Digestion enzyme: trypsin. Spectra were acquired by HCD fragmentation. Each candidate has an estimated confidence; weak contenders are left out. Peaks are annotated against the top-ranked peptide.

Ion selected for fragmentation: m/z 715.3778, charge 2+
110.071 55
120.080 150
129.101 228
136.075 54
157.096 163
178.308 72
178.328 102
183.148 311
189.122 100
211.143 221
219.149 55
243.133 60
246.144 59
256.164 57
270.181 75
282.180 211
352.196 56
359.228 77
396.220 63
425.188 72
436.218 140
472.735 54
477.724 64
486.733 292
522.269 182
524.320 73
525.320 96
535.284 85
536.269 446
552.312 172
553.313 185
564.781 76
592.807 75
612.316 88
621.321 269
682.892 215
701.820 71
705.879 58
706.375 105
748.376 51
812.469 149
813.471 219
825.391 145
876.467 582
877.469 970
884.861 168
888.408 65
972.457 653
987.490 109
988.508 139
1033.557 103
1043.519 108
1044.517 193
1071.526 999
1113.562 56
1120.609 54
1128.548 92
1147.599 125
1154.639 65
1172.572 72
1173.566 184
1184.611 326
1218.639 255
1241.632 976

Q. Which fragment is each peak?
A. 189.122 is y2 | 246.144 is y3 | 359.228 is y4 | 352.196 is b3 | 825.391 is b7 | 972.457 is b8 | 486.733 is b8^2 | 1071.526 is b9 | 536.269 is b9^2 | 1184.611 is b10 | 592.807 is b10^2 | 1241.632 is b11 | 621.321 is b11^2 | 477.724 is b8-H2O^2 | 1120.609 is b10-CH4SO | 612.316 is b11-H2O^2 | 706.375 is precursor-H2O^2 | 129.101 is int(GV-CO) | 157.096 is int(GV) | 270.181 is int(VIG) | 110.071 is Imm-H | 120.080 is Imm-F

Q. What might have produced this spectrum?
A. TLHPM(ox)TQFVIGVA (95%)

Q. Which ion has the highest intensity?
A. The ion b9 gives the peak at m/z 1071.526; it corresponds to the first 9 residues (TLHPMTQFV), charge 1+.